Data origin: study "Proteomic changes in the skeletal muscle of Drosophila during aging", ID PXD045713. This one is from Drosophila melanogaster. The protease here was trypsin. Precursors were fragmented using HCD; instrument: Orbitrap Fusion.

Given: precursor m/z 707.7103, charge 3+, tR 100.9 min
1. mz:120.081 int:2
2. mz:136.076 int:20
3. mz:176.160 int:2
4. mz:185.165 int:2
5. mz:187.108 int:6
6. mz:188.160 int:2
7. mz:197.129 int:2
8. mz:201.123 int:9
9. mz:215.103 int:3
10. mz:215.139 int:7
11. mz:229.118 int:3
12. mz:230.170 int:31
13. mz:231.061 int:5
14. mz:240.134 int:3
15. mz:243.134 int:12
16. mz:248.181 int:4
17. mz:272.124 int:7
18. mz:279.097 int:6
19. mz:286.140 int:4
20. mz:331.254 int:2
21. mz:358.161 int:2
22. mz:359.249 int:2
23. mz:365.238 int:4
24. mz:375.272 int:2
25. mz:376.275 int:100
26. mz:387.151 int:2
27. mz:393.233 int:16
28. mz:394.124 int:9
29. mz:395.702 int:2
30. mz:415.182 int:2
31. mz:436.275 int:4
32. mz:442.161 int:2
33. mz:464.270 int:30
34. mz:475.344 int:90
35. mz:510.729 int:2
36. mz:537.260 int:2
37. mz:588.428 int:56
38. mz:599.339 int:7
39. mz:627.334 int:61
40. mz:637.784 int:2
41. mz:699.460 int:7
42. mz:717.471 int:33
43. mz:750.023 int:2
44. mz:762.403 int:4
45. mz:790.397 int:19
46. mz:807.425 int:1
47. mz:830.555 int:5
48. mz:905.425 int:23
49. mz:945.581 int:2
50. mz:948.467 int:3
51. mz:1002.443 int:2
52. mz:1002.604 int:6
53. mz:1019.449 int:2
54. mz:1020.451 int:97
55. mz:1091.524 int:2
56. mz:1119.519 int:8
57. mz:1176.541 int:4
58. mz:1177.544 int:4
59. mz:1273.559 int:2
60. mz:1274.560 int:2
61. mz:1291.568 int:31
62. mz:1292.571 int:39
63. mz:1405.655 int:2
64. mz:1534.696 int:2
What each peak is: y1 +K(tmt) = 376.275, y2 +V = 475.344, y3 +L = 588.428, y4 +E = 717.471, y5 +L = 830.555, y6 +D = 945.581, y7 +G = 1002.604, b1 +(tmt)-Y = 393.233, b2 +A = 464.270, b3 +Y = 627.334, b4 +Y = 790.397, b5 +D = 905.425, b6 +D = 1020.451, b7 +V = 1119.519, b8 +G = 1176.541, b9 +D = 1291.568, y1-NH3 = 359.249, y4-H2O = 699.460, b6-H2O = 1002.443, b9-H2O = 1273.559, a1 = 365.238, a2 = 436.275, a3 = 599.339, a4 = 762.403, a7 = 1091.524, int DV-CO = 187.108, int DL-CO = 201.123, int DV = 215.103, int LE-CO = 215.139, int DL = 229.118, int DD = 231.061, int LE = 243.134, int DVG = 272.124, int YD = 279.097, int GDL = 286.140, int DLE = 358.161, int DDVG = 387.151, int YDD = 394.124, int GDLE = 415.182, int YYD = 442.161, Y immonium = 136.076, intact tag = 230.170, b8 13C = 1177.544, b9-H2O 13C = 1274.560, b9 13C = 1292.571
Assignment: (tmt)-YAYYDDVGDLELVK(tmt)
Conf.: very strong, 99%
Competing matches: none
Calculated mass: 2120.1083 Da; Precursor mass error: +0.3 ppm; Share of listed intensity explained: 95%; Cleavages seen: 13 of 13; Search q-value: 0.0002; Precursor neutral mass: 2120.109 Da; Order not fixed by the main ion series: none